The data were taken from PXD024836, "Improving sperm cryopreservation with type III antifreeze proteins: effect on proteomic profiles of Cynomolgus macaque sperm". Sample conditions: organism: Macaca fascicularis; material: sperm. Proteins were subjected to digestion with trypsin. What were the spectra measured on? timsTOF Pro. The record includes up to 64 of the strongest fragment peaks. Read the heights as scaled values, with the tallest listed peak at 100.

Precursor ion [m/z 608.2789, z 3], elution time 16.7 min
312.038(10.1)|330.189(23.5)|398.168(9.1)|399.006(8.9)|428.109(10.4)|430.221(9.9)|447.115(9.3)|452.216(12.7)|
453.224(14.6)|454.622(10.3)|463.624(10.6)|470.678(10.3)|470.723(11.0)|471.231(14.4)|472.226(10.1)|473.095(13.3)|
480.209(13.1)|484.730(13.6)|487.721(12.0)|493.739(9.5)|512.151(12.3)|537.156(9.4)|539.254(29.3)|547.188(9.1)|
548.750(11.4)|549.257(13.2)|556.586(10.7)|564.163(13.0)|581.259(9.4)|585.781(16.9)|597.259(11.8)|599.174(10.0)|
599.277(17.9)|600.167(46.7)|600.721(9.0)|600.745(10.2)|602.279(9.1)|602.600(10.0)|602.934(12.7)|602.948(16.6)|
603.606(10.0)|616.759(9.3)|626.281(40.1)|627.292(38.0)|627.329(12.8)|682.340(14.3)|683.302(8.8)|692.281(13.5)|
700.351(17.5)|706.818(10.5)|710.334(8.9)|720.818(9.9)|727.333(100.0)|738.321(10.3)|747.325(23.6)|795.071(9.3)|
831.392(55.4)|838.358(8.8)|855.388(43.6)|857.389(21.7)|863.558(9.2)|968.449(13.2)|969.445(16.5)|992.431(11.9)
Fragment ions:
b3-H2O: 330.189
y4: 452.216
b8++: 484.730
y9-H2O++: 487.721
y5: 539.254
b9++: 548.750
b9++ isotope: 549.257
b10++: 599.277
precursor-H2O+++: 602.279
precursor-NH3+++: 602.600
precursor-NH3+++ isotope: 602.934
y6: 626.281
b6-H2O: 682.340
b6: 700.351
y7: 727.333
y13++: 738.321
b7: 831.392
y8-NH3: 838.358
y8: 855.388
b8: 968.449
y9: 992.431
Interpretation: HPLPWS(-18.01)MHQTSSGYGR - less likely, 35%